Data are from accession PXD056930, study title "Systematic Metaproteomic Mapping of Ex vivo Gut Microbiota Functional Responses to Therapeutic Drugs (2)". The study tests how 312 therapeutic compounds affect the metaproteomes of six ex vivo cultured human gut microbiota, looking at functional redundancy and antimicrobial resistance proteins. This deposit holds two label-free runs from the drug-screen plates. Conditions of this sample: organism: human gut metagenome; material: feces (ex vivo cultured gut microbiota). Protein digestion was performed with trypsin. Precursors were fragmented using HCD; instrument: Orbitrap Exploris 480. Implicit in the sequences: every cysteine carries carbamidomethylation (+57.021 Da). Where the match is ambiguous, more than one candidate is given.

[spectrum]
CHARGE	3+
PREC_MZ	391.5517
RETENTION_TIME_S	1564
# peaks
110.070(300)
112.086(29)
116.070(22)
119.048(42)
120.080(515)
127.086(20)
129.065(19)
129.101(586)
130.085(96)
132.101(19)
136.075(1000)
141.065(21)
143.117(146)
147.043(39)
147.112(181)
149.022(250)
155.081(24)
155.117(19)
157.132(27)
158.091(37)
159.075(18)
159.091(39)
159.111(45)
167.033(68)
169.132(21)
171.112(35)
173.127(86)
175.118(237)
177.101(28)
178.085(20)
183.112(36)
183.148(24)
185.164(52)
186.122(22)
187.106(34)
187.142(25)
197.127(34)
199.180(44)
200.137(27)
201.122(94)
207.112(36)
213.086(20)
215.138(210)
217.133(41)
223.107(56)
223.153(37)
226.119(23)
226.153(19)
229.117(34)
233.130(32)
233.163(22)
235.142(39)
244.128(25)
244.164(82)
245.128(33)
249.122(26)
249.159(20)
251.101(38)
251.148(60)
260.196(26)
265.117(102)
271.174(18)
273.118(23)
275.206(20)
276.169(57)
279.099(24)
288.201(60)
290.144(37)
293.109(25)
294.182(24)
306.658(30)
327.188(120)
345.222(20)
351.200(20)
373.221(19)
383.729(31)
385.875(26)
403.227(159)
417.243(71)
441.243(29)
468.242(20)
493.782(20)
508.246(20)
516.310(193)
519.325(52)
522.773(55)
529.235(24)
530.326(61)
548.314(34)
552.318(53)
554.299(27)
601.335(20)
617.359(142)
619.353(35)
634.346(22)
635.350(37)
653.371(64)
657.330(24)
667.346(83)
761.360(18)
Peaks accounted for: Imm-H = 110.070; Imm-R-NH3 = 112.086; Imm-Y = 136.075; y1-NH3 = 158.091; y1 = 175.118; y2-NH3 = 273.118; y2 = 290.144; y5²⁺ = 327.188; y6²⁺ = 383.729; precursor-NH3³⁺ = 385.875; y3 = 403.227; y7²⁺ = 441.243; y4 = 516.310; y8²⁺ = 522.773; internal YDLH = 529.235; y5 = 653.371; b5 = 657.330
Candidate sequences: {"KYDLHIIDR": "firm"}
Mods: none; Elemental formula: C53H85N15O15; Share of listed intensity explained: 33%; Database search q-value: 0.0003; Precursor neutral mass: 1171.633 Da; Stretches of unproven order: none